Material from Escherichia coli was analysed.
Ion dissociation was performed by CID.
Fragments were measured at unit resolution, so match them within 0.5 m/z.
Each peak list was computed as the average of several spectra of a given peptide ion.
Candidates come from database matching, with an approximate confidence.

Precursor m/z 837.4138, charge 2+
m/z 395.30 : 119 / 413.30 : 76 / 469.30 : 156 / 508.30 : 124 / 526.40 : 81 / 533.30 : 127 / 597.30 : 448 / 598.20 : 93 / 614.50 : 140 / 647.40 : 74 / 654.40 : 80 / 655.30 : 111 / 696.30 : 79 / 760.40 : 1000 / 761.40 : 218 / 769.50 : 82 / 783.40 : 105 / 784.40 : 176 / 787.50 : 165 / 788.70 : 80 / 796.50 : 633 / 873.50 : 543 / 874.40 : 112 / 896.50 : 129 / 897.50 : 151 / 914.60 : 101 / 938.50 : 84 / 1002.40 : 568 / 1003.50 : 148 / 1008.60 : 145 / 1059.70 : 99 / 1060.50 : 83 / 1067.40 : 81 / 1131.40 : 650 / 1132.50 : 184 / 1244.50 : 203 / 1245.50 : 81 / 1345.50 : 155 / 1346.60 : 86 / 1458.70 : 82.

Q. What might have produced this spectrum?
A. QSLTLEELYQM(+15.99)FR
How sure: confident
Runners-up: -

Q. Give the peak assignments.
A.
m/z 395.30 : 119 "n/a" / 413.30 : 76 "b4-NH3" / 469.30 : 156 "y3" / 508.30 : 124 "n/a" / 526.40 : 81 "b5-NH3" / 533.30 : 127 "n/a" / 597.30 : 448 "y4" / 598.20 : 93 "y4 isotope" / 614.50 : 140 "n/a" / 647.40 : 74 "n/a" / 654.40 : 80 "b6-H2O" / 655.30 : 111 "b6-NH3" / 696.30 : 79 "n/a" / 760.40 : 1000 "y5" / 761.40 : 218 "y5 isotope" / 769.50 : 82 "n/a" / 783.40 : 105 "b7-H2O" / 784.40 : 176 "b7-NH3" / 787.50 : 165 "n/a" / 788.70 : 80 "n/a" / 796.50 : 633 "n/a" / 873.50 : 543 "y6" / 874.40 : 112 "y6 isotope" / 896.50 : 129 "b8-H2O" / 897.50 : 151 "b8-NH3" / 914.60 : 101 "b8" / 938.50 : 84 "n/a" / 1002.40 : 568 "y7" / 1003.50 : 148 "y7 isotope" / 1008.60 : 145 "n/a" / 1059.70 : 99 "b9-H2O" / 1060.50 : 83 "n/a" / 1067.40 : 81 "n/a" / 1131.40 : 650 "y8" / 1132.50 : 184 "y8 isotope" / 1244.50 : 203 "y9" / 1245.50 : 81 "y9 isotope" / 1345.50 : 155 "y10" / 1346.60 : 86 "y10 isotope" / 1458.70 : 82 "y11".

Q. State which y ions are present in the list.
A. y3, y4, y5, y6, y7, y8, y9, y10 and y11.